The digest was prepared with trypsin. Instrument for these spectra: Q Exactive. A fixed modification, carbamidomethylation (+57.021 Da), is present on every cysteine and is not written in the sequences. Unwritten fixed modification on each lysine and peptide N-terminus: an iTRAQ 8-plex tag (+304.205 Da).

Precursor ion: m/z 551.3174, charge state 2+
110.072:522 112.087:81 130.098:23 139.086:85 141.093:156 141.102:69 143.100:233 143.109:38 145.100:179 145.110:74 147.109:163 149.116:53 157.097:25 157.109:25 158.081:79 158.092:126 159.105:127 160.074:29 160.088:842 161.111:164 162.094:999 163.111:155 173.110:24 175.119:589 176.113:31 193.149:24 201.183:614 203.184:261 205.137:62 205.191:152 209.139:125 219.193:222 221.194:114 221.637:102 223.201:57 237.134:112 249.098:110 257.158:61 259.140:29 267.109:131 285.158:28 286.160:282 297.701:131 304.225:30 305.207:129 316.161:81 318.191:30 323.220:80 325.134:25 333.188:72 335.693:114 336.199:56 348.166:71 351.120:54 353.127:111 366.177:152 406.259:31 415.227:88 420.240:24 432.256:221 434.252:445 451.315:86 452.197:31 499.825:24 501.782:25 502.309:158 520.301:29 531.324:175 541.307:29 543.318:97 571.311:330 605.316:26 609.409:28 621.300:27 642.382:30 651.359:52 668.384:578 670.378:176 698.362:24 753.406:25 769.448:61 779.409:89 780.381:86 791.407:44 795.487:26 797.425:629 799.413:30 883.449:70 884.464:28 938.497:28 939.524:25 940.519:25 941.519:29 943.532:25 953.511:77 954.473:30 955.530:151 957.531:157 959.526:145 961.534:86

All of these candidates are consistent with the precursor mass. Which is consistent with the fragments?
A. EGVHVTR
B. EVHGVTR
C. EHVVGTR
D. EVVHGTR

Candidate C, EHVVGTR.

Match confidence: very strong, 99%
Labelled peaks:
y1 +R	175.12
y3 +GT	333.19
y4 +V	432.26
y5 +V	531.32
y6 +H	668.38
b1 +E	434.25
b2 +H	571.31
b3 +V	670.38
b4 +V	769.45
y1-18	157.11
y1-17	158.09
y2-17	259.14
y3-17	316.16
y4-17	415.23
y5-18(2+)	257.16
y6-17	651.36
a1	406.26
a2	543.32
a3	642.38
imm H	110.07
imm R-17	112.09